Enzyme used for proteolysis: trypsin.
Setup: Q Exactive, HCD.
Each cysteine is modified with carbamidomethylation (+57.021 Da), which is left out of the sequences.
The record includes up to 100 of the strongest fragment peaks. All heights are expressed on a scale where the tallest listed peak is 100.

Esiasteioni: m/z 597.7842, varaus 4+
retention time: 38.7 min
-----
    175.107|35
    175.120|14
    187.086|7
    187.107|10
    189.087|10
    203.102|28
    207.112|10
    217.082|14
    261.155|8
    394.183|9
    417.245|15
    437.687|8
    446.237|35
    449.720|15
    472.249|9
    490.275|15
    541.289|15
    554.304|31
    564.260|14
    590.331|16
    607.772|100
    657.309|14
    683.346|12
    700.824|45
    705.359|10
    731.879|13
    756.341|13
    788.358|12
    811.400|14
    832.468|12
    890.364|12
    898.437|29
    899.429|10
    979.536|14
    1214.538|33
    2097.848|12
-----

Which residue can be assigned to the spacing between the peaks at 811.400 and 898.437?
A gap of 87.037 fits serine (S), residue mass 87.032.

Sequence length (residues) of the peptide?
19 residues.

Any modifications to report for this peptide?
Yes: a diglycine remnant of ubiquitin on K5.

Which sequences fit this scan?
TTTQK[+114.0429]WQSVSNDSQEHLER
Confidence: very strong
Also possible: -

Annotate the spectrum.
y1 = 175.120; y3 = 417.245; y4 = 554.304; y5 = 683.346; y6 = 811.400; y7 = 898.437; y7++ = 449.720; y9++ = 564.260; y10 = 1214.538; y10++ = 607.772; y11++ = 657.309; y12++ = 700.824; b2 = 203.102; y13-NH3++ = 756.341; a2 = 175.107; int SV = 187.107; int TQK[+114.0429] = 472.249

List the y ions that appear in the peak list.
y1, y3, y4, y5, y6, y7, y9, y10, y11 and y12.

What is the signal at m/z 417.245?
m/z 417.245 = y3; the last 3 residues (LER), charge 1+.

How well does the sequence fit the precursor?
Computed m/z 597.7848, giving -1.0 ppm error.